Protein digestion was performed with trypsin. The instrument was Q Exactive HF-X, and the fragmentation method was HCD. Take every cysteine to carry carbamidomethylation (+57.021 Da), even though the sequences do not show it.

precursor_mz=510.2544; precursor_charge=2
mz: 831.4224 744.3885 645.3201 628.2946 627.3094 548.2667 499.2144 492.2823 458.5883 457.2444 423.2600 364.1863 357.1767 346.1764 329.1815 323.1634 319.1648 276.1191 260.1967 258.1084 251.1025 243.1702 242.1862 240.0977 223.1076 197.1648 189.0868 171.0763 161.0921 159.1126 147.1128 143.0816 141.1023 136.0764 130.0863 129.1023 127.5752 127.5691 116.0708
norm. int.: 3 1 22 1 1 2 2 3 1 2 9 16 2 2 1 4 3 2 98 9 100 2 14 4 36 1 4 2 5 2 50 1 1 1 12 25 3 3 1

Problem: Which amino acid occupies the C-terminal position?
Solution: It is lysine (K).

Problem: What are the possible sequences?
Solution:
1. TSSVPSANEK | 99%

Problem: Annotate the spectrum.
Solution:
y1-18: 129.1023
y1-17: 130.0863
y1: 147.1128
a2: 161.0921
b2-18: 171.0763
b2: 189.0868
b3-18: 258.1084
b3: 276.1191
y6(2+): 323.1634
b4-18: 357.1767
y7-17(2+): 364.1863
internal PSANE: 499.2144
y5: 548.2667
y6-18: 627.3094
y6-17: 628.2946
y6: 645.3201
y7: 744.3885
y8: 831.4224

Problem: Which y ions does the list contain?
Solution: y1, y5, y6, y7 and y8.

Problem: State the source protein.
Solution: Heterogeneous nuclear ribonucleoprotein hrp1 (A0A0F7SXC5), residues 51 to 60.

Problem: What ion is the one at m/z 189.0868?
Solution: m/z 189.0868 corresponds to b2, i.e. the first 2 residues (TS), charge 1+.

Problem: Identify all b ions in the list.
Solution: b2 and b3.